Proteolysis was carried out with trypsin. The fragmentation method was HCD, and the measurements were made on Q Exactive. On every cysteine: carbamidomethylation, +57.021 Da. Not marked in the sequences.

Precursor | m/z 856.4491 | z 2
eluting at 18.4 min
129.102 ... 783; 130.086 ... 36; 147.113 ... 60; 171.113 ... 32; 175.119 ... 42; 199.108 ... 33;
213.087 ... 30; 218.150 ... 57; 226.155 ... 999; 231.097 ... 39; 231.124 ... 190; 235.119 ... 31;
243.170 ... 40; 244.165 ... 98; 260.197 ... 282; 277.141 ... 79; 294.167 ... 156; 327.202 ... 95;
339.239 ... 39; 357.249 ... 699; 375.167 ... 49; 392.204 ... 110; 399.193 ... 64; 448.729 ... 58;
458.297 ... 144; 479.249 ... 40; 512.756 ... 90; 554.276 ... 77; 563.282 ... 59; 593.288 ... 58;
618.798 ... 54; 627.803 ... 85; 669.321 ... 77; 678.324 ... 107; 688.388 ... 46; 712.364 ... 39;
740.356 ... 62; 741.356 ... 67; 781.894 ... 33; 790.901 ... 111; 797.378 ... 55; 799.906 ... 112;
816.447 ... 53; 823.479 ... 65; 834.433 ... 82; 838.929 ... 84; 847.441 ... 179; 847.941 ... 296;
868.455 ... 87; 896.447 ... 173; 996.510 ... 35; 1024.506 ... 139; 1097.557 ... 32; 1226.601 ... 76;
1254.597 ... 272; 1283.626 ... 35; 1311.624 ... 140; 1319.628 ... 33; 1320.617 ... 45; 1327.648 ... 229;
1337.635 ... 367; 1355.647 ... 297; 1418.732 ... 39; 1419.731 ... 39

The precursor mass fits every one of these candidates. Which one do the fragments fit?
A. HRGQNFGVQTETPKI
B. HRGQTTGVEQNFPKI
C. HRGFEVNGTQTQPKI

HRGQNFGVQTETPKI, labeled A. Match counts for b and y ions: 22 for A, 8 for B and 7 for C.

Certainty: high
Annotation: 226.16 -> PK internal, 357.25 -> y3+, 1337.64 -> b12-H2O+, 1355.65 -> b12+, 847.94 -> p-NH3++, 260.20 -> y2+, 1254.60 -> b11+, 1327.65 -> a12+, 847.44 -> p-H2O++, 896.45 -> b8+, 294.17 -> b2+, 458.30 -> y4+, 1024.51 -> b9+, 790.90 -> b14++, 678.32 -> b12++, 327.20 -> TPK internal, 512.76 -> b9++, 868.46 -> a8+, 627.80 -> b11++, 277.14 -> b2-NH3+, 554.28 -> b10-H2O++, 669.32 -> b12-H2O++, 1226.60 -> a11+, 399.19 -> b7++, 740.36 -> b6+, 563.28 -> b10++, 448.73 -> b8++, 593.29 -> b5+, 797.38 -> b7+, 618.80 -> b11-H2O++, 816.45 -> y7+, 688.39 -> y6+, 479.25 -> b4+, 243.17 -> y2-NH3+, 231.10 -> TE internal, 712.36 -> a6+, 339.24 -> y3-H2O+, 1419.73 -> y13+ 13C, 1418.73 -> y13+, 996.51 -> a9+, 199.11 -> TP internal, 781.89 -> b14-H2O++, 171.11 -> TP-CO internal, 213.09 -> TE-H2O internal